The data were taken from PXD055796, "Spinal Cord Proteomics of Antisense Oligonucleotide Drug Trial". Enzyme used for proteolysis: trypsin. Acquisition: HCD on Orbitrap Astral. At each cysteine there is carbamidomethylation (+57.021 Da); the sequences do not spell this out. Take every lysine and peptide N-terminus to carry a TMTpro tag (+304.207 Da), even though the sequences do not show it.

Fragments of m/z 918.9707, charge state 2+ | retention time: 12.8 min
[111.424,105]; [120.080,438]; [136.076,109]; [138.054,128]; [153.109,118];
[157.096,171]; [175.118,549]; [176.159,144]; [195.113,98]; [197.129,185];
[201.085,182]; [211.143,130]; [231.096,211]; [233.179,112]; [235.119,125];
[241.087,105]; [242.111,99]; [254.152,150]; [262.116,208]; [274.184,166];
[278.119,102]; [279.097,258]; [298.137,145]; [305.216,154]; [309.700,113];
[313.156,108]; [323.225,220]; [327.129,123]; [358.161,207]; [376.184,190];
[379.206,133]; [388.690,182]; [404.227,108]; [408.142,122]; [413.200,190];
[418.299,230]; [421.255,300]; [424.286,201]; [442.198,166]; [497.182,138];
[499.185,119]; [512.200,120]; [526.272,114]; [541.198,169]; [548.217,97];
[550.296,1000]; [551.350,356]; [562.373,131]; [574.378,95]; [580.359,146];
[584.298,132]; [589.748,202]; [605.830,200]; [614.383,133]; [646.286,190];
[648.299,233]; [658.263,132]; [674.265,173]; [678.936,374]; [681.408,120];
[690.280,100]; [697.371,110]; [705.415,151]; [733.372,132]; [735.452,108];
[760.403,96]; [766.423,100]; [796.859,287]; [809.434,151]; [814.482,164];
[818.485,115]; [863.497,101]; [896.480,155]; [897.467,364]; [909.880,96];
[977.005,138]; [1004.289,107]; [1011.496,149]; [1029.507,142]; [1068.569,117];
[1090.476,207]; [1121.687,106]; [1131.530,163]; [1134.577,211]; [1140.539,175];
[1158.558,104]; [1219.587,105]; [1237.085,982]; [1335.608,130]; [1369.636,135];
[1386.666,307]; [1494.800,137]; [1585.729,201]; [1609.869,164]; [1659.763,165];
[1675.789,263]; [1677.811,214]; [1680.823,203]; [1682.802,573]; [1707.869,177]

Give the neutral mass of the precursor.
Result 1835.927 Da; calc: (m/z − 1.00728) × 2.

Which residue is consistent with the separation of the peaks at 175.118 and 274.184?
Taking the difference yields 99.066, in agreement with valine (V), residue mass 99.068.

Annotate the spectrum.
mz,ion
120.080,imm F
136.076,imm Y
175.118,y1+
274.184,y2+
305.216,intact tag
358.161,int. VEE
376.184,int. EFV
404.227,y3-NH3+
408.142,int. YDE
421.255,y3+
424.286,a1+
550.296,y4+
551.350,b2+
648.299,y5-NH3+
809.434,b4+
896.480,b5+

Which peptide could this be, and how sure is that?
FVEESIYDEFVR (confidence 0.99)

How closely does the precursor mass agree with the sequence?
Theoretical m/z = 918.9706, thus error = +0.1 ppm.

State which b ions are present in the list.
b2, b4 and b5.